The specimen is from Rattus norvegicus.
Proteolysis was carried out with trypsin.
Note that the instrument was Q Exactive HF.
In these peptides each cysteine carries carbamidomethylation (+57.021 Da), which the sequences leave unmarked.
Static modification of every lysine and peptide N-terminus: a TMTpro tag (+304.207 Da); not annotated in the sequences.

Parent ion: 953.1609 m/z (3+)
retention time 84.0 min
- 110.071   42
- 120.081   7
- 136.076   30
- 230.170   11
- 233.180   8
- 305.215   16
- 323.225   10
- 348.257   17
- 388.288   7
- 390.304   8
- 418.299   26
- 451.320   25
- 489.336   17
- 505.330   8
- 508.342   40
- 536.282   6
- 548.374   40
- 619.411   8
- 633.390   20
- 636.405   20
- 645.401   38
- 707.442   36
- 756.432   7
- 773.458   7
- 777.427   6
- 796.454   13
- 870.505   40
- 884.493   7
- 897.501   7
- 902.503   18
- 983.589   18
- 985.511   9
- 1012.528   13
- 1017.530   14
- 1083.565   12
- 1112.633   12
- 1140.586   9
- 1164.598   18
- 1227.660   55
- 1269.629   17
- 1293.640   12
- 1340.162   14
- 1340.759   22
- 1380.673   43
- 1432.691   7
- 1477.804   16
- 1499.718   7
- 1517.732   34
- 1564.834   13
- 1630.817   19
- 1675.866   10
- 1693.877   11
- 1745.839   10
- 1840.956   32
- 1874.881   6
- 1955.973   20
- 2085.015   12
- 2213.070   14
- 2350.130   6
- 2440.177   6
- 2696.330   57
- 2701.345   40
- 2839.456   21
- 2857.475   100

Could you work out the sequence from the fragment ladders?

Precursor: m/z 953.1609; charge: 3+; neutral mass: 2856.461 Da.

Here is the y series, read from the C-terminus and starting from water plus a proton (19.018):
y1 451.320: +432.302 = K(+304.21)
y2 508.342: +57.022 = G
y3 645.401: +137.059 = H
y4 773.458: +128.057 = Q
y5 902.503: +129.045 = E
y6 1017.530: +115.027 = D
y7 1164.598: +147.068 = F
y8 1293.640: +129.042 = E
y9 1380.673: +87.033 = S
y10 1517.732: +137.059 = H
y11 1630.817: +113.085 = L/I
y12 1745.839: +115.022 = D
y13 1874.881: +129.042 = E
y(n) 2440.177: +565.296 = an unresolved gap
Last y ion to MH+: 417.29 = L/I with the terminal +304.21

With a proton (1.007) as the starting point, the b ladder from the N-terminus reads:
b1 418.299: +417.292 = L/I with the terminal +304.21
b2 489.336: +71.037 = A
b3 636.405: +147.069 = F
b4 707.442: +71.037 = A
b5 870.505: +163.063 = Y
b6 983.589: +113.084 = L/I
b7 1112.633: +129.044 = E
b8 1227.660: +115.027 = D
b10 1477.804: +250.144 = maybe H + L/I; order not shown
b11 1564.834: +87.030 = S
b12 1693.877: +129.043 = E
b13 1840.956: +147.079 = F
b14 1955.973: +115.017 = D
b15 2085.015: +129.042 = E
b16 2213.070: +128.055 = Q
b17 2350.130: +137.060 = H
Delta mass, final b ion to full peptide (MH+ minus water): 489.33 = maybe G + K(+304.21); order not shown

LAFAYLEDLHSEFDEQHGK is the matched peptide, and its calculated mass is 2856.458 Da. Telling L from I takes more than these masses.

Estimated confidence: firm
Fragment assignments:
2857.475,parent
1227.660,b8
1380.673,y9
110.071,imm(H)
870.505,b5
508.342,y2
645.401,y3
707.442,b4
1517.732,y10
1840.956,b13
136.076,imm(Y)
418.299,b1
451.320,y1
636.405,b3
1955.973,b14
1630.817,y11
902.503,y5
983.589,b6
1164.598,y7
489.336,b2
1477.804,b10
305.215,intact tag
2213.070,b16
1017.530,y6
1564.834,b11
1293.640,y8
2085.015,b15
1112.633,b7
1693.877,b12
1745.839,y12
1675.866,b12-18
390.304,a1
773.458,y4
120.081,imm(F)
756.432,y4-17
884.493,y5-18
1499.718,y10-18
1874.881,y13
2350.130,b17
2440.177,y18